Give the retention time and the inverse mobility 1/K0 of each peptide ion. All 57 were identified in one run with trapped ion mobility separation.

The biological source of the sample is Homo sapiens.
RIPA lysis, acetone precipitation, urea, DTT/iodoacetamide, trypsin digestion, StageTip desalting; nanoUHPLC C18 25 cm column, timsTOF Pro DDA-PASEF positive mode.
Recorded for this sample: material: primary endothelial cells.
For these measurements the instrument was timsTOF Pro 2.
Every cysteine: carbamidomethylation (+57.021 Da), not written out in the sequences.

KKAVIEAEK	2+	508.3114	5.8	0.851
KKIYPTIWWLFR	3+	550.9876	55.0	0.788
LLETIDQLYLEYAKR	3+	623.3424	53.6	0.901
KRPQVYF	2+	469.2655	16.3	0.824
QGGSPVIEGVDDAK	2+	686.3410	18.4	0.991
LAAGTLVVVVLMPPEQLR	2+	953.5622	61.5	1.282
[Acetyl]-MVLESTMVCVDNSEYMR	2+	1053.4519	59.0	1.254
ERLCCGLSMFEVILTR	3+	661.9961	58.9	0.864
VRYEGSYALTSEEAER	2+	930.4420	17.7	1.126
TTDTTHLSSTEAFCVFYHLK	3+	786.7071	45.9	1.047
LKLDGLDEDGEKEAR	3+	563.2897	17.9	0.897
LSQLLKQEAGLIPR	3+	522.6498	35.1	0.829
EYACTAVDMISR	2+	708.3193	28.8	1.011
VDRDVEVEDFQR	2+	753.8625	17.2	1.026
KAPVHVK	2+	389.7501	2.0	0.760
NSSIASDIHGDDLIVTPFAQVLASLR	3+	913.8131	62.7	1.028
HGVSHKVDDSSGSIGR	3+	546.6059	6.4	0.834
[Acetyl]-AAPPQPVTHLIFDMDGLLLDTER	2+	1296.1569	64.0	1.365
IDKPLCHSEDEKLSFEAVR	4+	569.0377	22.8	0.897
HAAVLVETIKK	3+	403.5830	13.5	0.747
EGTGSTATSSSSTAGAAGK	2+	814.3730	6.2	1.054
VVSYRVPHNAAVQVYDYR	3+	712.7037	25.2	0.927
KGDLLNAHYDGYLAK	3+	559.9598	24.7	0.890
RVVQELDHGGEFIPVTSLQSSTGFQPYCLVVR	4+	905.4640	54.7	1.113
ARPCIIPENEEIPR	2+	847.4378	26.3	1.081
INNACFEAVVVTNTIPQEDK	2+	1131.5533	42.7	1.278
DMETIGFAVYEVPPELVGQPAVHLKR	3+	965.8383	55.9	1.110
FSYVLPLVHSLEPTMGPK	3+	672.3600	55.9	0.882
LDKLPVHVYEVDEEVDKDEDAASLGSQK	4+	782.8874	34.2	1.054
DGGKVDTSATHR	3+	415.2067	5.6	0.747
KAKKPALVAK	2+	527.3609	5.6	0.871
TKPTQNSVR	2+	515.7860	5.1	0.873
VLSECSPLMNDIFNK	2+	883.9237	49.7	1.121
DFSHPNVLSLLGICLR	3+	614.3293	61.9	0.907
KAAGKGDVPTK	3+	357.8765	5.1	0.754
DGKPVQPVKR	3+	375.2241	6.1	0.748
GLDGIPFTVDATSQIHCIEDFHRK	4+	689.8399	48.8	0.969
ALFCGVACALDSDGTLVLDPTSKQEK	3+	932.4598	54.2	1.170
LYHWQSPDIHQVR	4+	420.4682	23.5	0.769
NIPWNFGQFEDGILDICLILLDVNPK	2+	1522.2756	64.3	1.481
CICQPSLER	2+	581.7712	15.2	0.896
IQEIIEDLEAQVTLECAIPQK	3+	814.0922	58.7	1.046
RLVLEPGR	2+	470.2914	14.7	0.847
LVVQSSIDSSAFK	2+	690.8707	30.1	1.005
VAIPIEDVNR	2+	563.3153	29.2	0.885
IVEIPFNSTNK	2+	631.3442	31.9	0.937
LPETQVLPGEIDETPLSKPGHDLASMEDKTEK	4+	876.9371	41.7	1.099
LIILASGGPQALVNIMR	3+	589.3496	60.2	0.795
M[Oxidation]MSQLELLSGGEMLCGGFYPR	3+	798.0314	58.3	1.077
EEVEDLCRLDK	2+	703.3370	18.9	1.003
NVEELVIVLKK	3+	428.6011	38.9	0.743
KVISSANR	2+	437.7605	5.1	0.784
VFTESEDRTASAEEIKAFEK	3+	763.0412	25.4	1.037
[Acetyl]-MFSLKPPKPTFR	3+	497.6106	43.8	0.781
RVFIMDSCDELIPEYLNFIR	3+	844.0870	60.9	0.951
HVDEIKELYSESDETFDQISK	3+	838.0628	41.0	0.985
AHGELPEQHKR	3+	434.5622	5.5	0.787